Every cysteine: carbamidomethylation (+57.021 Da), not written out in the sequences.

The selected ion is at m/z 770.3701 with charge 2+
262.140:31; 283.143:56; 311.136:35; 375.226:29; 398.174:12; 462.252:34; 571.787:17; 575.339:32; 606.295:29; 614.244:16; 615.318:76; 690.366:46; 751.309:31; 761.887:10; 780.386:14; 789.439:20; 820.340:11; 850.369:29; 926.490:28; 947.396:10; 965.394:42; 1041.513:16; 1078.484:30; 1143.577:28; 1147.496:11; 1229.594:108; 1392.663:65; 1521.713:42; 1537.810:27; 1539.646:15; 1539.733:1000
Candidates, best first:
1. FYSTDHVDISLDK (secure)
Modified residues: none; Molecular formula: C69H102N16O24; Backbone bonds with an ion: 11 of 12; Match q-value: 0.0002; Protein match: Membrane alanine aminopeptidase (CCNA_01202, A0A0H3C5Y0); Location: 586-598; Neutral mass: 1538.726 Da; Peptide ends: one end was not made by the enzyme; Order not fixed by the main ion series: D12-K13
Peaks accounted for: 1539.733 prec | 1229.594 y11 | 1392.663 y12 | 283.143 a2 | 690.366 y6 | 965.394 b8 | 311.136 b2 | 462.252 y4 | 575.339 y5 | 262.140 y2 | 751.309 b6 | 1078.484 b9 | 375.226 y3 | 850.369 b7 | 606.295 y11-H2O²⁺ | 926.490 y8 | 789.439 y7 | 571.787 y10²⁺ | 1041.513 y9 | 614.244 b5 | 398.174 b3 | 1147.496 b10-H2O | 947.396 b8-H2O

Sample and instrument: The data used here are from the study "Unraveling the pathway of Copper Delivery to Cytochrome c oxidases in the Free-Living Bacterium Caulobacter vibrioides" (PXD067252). The sample comes from Caulobacter vibrioides NA1000. Recorded for this sample: strain: NA1000; material: whole cells. The protease here was trypsin. Acquired on timsTOF Pro.